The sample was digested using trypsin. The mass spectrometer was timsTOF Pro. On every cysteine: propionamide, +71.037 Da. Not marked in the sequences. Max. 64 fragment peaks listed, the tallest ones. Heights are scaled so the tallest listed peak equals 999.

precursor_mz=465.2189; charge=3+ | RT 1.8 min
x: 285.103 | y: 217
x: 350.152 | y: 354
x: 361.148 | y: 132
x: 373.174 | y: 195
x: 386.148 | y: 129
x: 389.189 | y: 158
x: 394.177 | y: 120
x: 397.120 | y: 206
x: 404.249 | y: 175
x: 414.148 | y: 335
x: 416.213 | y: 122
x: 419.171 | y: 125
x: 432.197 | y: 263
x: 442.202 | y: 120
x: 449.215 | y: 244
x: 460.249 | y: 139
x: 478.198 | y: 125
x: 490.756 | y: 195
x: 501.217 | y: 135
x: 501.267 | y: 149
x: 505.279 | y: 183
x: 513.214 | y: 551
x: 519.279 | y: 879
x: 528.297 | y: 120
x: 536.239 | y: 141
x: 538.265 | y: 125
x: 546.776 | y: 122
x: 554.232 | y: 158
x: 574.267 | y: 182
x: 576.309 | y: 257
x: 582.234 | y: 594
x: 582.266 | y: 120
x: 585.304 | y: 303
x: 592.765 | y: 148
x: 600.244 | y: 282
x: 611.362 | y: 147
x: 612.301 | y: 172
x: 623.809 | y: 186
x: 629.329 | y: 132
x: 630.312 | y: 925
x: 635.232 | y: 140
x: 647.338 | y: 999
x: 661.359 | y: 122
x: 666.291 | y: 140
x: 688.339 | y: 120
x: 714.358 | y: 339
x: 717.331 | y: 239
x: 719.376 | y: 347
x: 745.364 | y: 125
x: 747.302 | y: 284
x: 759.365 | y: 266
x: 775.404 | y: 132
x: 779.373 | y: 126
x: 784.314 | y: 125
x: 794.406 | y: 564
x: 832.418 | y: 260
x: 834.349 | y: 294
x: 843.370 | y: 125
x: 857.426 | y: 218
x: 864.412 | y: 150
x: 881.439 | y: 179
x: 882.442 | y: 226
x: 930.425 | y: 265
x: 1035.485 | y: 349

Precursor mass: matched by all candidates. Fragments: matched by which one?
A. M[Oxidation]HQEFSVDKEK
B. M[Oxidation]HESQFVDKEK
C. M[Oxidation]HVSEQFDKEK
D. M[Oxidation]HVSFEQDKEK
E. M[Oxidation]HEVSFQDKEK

E; M[Oxidation]HEVSFQDKEK. Per candidate, the matched b and y ions number 4 for A, 6 for B, 6 for C, 6 for D and 11 for E.

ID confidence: confident, 99%
Fragment ions:
647.338 y5
630.312 y5-NH3
519.279 y4
582.234 b5-H2O
794.406 y6
513.214 b4
414.148 b3
600.244 b5
449.215 b4-CH4SO
285.103 b2
490.756 y8(2+)
373.174 internal DKE
623.809 y10(2+)
881.439 y7
404.249 y3
864.412 y7-NH3
501.267 y4-H2O
629.329 y5-H2O
386.148 a3
478.198 internal SFQD